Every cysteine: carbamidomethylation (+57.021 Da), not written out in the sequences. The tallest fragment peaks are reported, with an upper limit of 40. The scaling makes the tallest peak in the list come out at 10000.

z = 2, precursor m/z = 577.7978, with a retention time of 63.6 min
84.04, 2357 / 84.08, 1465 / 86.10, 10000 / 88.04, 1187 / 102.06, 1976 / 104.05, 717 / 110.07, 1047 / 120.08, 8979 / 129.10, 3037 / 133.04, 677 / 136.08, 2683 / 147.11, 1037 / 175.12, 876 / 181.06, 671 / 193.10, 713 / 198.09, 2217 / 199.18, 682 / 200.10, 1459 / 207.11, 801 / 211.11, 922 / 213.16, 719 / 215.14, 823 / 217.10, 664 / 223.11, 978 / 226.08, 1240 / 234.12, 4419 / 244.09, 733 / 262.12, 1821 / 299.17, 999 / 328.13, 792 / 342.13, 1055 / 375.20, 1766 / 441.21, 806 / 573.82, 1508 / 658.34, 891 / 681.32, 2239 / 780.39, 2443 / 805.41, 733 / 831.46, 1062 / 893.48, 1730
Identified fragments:
y1	147.11
y6	681.32
y7	780.39
y8	893.48
b2	262.12
b3	375.20
y1-H2O	129.10
a2	234.12
int. LV	213.16
immonium K-NH3	84.08
immonium L/I	86.10
immonium F	120.08
immonium C(cam)	133.04
Assignment: NFLVSCLSSK
Confidence in the match: likely, 75%
Other candidates: anything else (long shot, 25%)

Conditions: The sample under study is from Giardia lamblia ATCC 50803. The sample: material: trophozoite cells; medium: TYI-S-33; strain: WB-C6; genotype: parental, metronidazole sensitive. Enzymatic digestion was performed using trypsin. Note that the data were acquired on Q Exactive Plus with HCD fragmentation.